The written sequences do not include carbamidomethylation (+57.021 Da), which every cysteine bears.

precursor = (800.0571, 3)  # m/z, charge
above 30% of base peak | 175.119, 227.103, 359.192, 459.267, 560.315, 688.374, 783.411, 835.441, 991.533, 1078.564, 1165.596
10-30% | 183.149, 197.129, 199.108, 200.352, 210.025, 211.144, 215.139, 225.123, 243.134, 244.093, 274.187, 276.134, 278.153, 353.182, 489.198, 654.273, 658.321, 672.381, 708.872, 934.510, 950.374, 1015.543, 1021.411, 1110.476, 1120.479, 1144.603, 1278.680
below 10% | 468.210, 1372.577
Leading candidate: EIQDGEYDAVISSGVFQTGQVR [0.99]
Modifications: none
Chemical formula: C103H160N28O38
Calculated monoisotopic mass: 2397.1448 Da
Share of listed intensity explained: 64%
Bonds covered: 14 of 21
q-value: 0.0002
Protein match: Methyltransferase type 11 domain-containing protein (PLOB_00024209, A0ABN8NND1)
Protein positions: 137-158
Taxon: Porites lobata
Neutral mass: 2397.149 Da
Labelled peaks: y1 at 175.12; a2 at 215.14; b2-18 at 225.12; b2 at 243.13; int(QD) at 244.09; y2 at 274.19; int(FQ) at 276.13; b3-18 at 353.18; y4 at 459.27; b4-18 at 468.21; y5 at 560.32; b6-18 at 654.27; y6 at 688.37; y7 at 835.44; y8 at 934.51; b8 at 950.37; y9 at 991.53; b9 at 1021.41; y10 at 1078.56; b10 at 1120.48; y11 at 1165.60; y12 at 1278.68

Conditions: The origin of the sample is Porites lobata. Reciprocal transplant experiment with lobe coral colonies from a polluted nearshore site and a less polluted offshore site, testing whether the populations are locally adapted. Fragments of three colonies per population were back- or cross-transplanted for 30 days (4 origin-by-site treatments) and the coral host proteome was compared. Conditions of this sample: material: coral fragment; extract: host S9 post-mitochondrial protein fraction, tryptic digest. Digest: trypsin. Which instrument and fragmentation? Q Exactive and HCD.